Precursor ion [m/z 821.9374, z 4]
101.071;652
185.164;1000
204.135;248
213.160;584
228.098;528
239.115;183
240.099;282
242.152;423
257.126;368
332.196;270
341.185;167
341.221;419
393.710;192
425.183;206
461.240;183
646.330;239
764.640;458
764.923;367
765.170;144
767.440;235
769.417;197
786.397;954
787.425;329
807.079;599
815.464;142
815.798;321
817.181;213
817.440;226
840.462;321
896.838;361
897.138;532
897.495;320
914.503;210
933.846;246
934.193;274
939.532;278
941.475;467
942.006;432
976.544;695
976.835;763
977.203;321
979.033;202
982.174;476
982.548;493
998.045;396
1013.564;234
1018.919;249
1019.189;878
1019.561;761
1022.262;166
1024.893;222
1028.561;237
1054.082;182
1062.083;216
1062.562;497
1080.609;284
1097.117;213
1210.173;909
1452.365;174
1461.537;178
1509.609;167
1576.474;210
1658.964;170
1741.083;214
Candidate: VLQQQGLVPEHVESRPLYSPLQPDIEQGK, strong
Mods: none
Precursor error: +0.1 ppm
Explained intensity: 29%
Bond coverage: 9 of 28
Protein's organism: Homo sapiens
Neutral mass: 3283.720 Da
Stretches of unproven order: Q4-L7, P9-Q22, P23-I25, G28-K29
Peak labels:
101.071 Imm-Q
185.164 a2
204.135 y2
213.160 b2
332.196 y3
341.221 b3
393.710 y7^2
461.240 y4
767.440 b7
786.397 y7
807.079 y21^3
817.440 p-18^4
982.174 y26^3
1028.561 b18-18^2
1062.562 y28^3

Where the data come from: The sample was sourced from Homo sapiens. Fragment ions were generated by HCD.